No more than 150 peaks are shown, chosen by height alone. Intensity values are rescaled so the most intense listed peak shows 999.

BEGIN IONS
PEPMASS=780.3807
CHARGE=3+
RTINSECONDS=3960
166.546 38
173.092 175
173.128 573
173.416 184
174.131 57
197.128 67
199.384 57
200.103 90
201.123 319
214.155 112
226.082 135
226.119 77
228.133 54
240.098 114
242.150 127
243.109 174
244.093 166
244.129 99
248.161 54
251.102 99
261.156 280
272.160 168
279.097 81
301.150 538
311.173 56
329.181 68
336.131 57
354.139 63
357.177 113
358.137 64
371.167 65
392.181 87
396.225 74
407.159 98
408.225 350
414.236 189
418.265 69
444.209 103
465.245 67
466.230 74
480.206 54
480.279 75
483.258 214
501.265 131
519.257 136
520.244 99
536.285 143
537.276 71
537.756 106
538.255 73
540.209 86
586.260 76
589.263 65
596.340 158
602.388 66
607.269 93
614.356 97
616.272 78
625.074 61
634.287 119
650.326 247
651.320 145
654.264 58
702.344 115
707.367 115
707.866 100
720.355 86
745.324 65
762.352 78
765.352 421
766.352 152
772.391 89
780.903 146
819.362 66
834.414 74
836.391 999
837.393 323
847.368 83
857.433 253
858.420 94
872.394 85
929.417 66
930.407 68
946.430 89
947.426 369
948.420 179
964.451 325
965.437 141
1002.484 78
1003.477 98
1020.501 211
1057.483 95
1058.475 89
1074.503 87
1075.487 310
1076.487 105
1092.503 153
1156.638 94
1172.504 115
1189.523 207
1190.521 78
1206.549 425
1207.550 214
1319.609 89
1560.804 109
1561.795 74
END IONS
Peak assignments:
261.16  y2
408.23  y3
536.29  y4
651.32  y5
765.35  y6
836.39  y7
964.45  y8
1092.50  y9
1206.55  y10
173.09  b2
301.15  b3
414.24  b4
501.27  b5
614.36  b6
857.43  b8
1020.50  b9
244.13  y2-NH3
519.26  y4-NH3
634.29  y5-NH3
819.36  y7-NH3
947.43  y8-NH3
1075.49  y9-NH3
1189.52  y10-NH3
396.23  b4-H2O
483.26  b5-H2O
596.34  b6-H2O
1002.48  b9-H2O
1003.48  b9-NH3
173.13  int(LS-CO)
200.10  int(AQ)
201.12  int(LS)
214.16  int(QL-CO)
228.13  int(LN)
242.15  int(QL)
243.11  int(NQ)
244.09  int(QD)
251.10  int(DY-CO)
279.10  int(DY)
311.17  int(QLS-H2O)
329.18  int(QLS)
357.18  int(LQD)
358.14  int(NN(deam)Q)
371.17  int(NQQ)
392.18  int(DYL)
407.16  int(QDY)
444.21  int(SLQD)
520.24  int(LQDY)
174.13  int(LS-CO) M+1
766.35  y6 M+1
837.39  y7 M+1
1076.49  y9-NH3 M+1
1190.52  y10-NH3 M+1
1207.55  y10 M+1
Peptide matches:
1. TAQLSLQDYLNQQANN(deam)QFNK (prob. 50%)
2. TAQLSLQDYLNQQAN(deam)NQFNK (prob. 50%)
Same sequence; the site is what is uncertain.
Taxon: Saccharomyces cerevisiae; Measured neutral mass: 2338.120 Da

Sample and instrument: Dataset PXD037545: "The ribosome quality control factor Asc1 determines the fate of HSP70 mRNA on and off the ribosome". The sample comes from Saccharomyces cerevisiae. Sample details: strain: BY4741; material: cell lysate; genotype: Asc1-3xFLAG tagged; treatment: heat shock 42°C; time: 1 h; medium: YPD; extract: anti-FLAG immunoprecipitation. The proteins had been digested by trypsin. Source instrument: Orbitrap Fusion.